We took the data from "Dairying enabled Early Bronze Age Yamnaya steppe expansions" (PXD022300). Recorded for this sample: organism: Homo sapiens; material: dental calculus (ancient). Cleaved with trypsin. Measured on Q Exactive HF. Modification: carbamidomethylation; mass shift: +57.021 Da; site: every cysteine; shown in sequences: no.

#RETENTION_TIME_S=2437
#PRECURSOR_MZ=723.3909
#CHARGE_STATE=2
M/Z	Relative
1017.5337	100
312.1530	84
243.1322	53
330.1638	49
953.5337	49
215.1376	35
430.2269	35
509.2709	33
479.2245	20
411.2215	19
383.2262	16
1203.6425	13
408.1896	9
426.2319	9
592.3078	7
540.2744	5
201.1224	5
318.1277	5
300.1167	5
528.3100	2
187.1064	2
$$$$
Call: IESVPTNIIAGM(ox)GK
Probability correct: 90%
Runners-up: -
Error: +5.3 ppm; Bonds covered: 6 of 13; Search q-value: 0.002; Measured neutral mass: 1444.767 Da; Residues the ladder does not order: I1-E2, P5-I8, G11-K14
Identified fragments: y10 at 1017.53, b3-H2O at 312.15, b2 at 243.13, b3 at 330.16, y10-CH4SO at 953.53, a2 at 215.14, y10^2 at 509.27, y5 at 479.22, b4-H2O at 411.22, y12 at 1203.64, y4 at 408.19, internal PTNI at 426.23, y6 at 592.31, y6-CH4SO at 528.31, y2-NH3 at 187.11